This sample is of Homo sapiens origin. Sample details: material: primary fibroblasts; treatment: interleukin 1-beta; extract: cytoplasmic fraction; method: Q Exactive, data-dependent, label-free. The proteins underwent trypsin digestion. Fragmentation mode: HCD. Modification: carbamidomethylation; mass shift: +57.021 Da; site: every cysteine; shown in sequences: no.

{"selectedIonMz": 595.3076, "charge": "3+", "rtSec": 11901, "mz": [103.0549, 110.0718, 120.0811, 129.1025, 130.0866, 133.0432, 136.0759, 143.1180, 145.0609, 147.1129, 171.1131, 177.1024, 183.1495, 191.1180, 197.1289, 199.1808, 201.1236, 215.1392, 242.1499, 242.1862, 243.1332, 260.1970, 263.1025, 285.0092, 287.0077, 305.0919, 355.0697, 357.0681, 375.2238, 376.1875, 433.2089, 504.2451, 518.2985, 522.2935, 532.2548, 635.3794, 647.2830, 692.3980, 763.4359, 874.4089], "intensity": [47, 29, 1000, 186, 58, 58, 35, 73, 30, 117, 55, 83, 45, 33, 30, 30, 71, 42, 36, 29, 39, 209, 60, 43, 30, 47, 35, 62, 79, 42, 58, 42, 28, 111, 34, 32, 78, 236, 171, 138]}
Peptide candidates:
* SGCKVDLGGFAGLFDLK - 0.99
Modifications: only the fixed ones; Theoretical neutral mass: 1782.8975 Da; Explained intensity: 80%; Cleavages seen: 12 of 16; From protein: Trifunctional purine biosynthetic protein adenosine-3 (GART, P22102); Location: 464-480; Protein's organism: Homo sapiens; Order not fixed by the main ion series: S1-G2, K4-V5, L7-G9
Peak labels: 120.08 (immonium F) | 129.10 (y1-H2O) | 130.09 (y1-NH3) | 133.04 (immonium C(cam)) | 143.12 (int(LG-CO)) | 145.06 (b2) | 147.11 (y1) | 171.11 (int(LG)) | 242.15 (int(AGL)) | 242.19 (y2-H2O) | 260.20 (y2) | 263.10 (int(FD)) | 305.09 (b3) | 375.22 (y3) | 376.19 (int(LFD)) | 433.21 (int(GLFD)) | 522.29 (y4) | 532.25 (b5) | 635.38 (y5) | 647.28 (b6) | 692.40 (y6) | 763.44 (y7) | 874.41 (b9)